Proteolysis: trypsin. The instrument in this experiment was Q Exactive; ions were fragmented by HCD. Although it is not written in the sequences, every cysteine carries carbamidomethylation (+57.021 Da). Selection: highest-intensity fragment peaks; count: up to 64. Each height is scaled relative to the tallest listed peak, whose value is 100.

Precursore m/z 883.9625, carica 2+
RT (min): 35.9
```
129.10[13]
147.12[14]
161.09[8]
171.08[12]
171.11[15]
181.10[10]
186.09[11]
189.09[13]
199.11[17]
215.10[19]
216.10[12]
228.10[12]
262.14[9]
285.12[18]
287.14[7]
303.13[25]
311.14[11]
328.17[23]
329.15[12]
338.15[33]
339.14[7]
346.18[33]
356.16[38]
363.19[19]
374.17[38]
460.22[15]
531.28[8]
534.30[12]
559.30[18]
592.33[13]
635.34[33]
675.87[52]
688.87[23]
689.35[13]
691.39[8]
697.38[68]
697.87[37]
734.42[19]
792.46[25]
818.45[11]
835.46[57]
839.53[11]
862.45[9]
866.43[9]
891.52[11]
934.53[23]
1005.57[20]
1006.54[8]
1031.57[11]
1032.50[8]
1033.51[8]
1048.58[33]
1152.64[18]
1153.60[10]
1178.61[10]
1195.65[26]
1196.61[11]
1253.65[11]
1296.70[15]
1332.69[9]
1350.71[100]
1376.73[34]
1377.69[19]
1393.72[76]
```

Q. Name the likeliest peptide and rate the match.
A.
* STGGAPTFNVTVTK(carb)TDK (fairly confident)

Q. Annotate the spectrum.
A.
m/z 147.12: y1
m/z 262.14: y2
m/z 363.19: y3
m/z 534.30: y4
m/z 635.34: y5
m/z 734.42: y6
m/z 835.46: y7
m/z 934.53: y8
m/z 1048.58: y9
m/z 1195.65: y10
m/z 1296.70: y11
m/z 697.38: y12++
m/z 189.09: b2
m/z 303.13: b4
m/z 374.17: b5
m/z 1033.51: b11
m/z 129.10: y1-H2O
m/z 818.45: y7-NH3
m/z 1031.57: y9-NH3
m/z 1178.61: y10-NH3
m/z 1376.73: y12-NH3
m/z 688.87: y12-NH3++
m/z 171.08: b2-H2O
m/z 228.10: b3-H2O
m/z 285.12: b4-H2O
m/z 356.16: b5-H2O
m/z 161.09: a2
m/z 346.18: a5
m/z 171.11: PT-CO internal
m/z 181.10: PT-H2O internal
m/z 186.09: GGA internal
m/z 199.11: PT internal
m/z 216.10: TGG internal
m/z 287.14: TGGA internal
m/z 460.22: PTFN internal
m/z 559.30: PTFNV internal

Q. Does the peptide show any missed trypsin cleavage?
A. Missed cleavages: none.

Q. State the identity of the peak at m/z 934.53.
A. m/z 934.53 is assigned as y8, that is, the last 8 residues (VTVTKTDK), charge 1+.

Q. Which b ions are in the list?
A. b2, b4, b5 and b11.